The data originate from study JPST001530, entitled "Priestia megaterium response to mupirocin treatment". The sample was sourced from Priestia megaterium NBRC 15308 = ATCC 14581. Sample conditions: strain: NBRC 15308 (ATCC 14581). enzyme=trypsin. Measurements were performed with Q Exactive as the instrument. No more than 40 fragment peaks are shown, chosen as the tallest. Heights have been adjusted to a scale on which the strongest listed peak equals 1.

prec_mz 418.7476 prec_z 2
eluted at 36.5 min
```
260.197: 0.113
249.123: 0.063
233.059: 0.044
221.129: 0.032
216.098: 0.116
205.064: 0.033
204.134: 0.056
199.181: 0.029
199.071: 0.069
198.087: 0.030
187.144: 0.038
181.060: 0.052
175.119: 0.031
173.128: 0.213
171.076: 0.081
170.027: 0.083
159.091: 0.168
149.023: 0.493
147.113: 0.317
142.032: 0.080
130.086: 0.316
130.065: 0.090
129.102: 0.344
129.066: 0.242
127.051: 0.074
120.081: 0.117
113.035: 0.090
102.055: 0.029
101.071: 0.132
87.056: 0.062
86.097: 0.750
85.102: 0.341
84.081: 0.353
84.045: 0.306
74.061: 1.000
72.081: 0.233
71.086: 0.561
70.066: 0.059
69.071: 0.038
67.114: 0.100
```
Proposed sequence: TNTFILK, 80%
Precursor neutral mass: 835.481 Da
Fragment assignments: y1 at 147.113, y2 at 260.197, b2 at 216.098, y1-H2O at 129.102, y1-NH3 at 130.086, b2-H2O at 198.087, b2-NH3 at 199.071, a1 at 74.061, K-NH3 immonium at 84.081, L/I immonium at 86.097, N immonium at 87.056, F immonium at 120.081